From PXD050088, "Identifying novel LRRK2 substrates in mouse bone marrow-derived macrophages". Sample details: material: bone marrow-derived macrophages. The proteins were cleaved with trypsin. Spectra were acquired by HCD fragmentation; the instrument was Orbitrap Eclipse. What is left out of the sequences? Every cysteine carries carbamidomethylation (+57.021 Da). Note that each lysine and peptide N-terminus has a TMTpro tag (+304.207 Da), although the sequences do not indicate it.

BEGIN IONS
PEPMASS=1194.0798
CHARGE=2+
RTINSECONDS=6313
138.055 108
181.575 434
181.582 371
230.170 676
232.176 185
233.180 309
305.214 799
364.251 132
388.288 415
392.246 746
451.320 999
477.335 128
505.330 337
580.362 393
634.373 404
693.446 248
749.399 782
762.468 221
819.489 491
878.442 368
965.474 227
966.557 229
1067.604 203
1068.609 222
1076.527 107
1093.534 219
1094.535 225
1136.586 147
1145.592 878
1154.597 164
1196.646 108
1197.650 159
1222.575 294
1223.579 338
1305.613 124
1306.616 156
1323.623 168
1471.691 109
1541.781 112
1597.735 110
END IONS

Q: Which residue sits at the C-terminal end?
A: K (lysine).

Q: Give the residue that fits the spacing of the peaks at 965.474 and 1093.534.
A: The spacing of 128.060 matches glutamine (Q), whose residue mass is 128.059.

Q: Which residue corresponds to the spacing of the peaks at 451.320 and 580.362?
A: It works out to 129.042, which fits glutamate (E) (residue mass 129.043).

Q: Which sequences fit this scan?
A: SLEDESQETFGS[Phospho]LEK
Match confidence: very high, 99%
Alternative assignments: none close

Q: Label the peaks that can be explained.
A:
451.320 → y1
580.362 → y2
693.446 → y3
392.246 → b1
505.330 → b2
634.373 → b3
749.399 → b4
878.442 → b5
965.474 → b6
1093.534 → b7
1222.575 → b8
1323.623 → b9
762.468 → y4-H3PO4
819.489 → y5-H3PO4
966.557 → y6-H3PO4
1067.604 → y7-H3PO4
1196.646 → y8-H3PO4
1305.613 → b9-H2O
364.251 → a1
477.335 → a2
305.214 → cleaved tag
1068.609 → y7-H3PO4 M+1
1094.535 → b7 M+1
1197.650 → y8-H3PO4 M+1
1223.579 → b8 M+1
1306.616 → b9-H2O M+1

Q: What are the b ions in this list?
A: b1, b2, b3, b4, b5, b6, b7, b8 and b9.

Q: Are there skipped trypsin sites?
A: None were missed.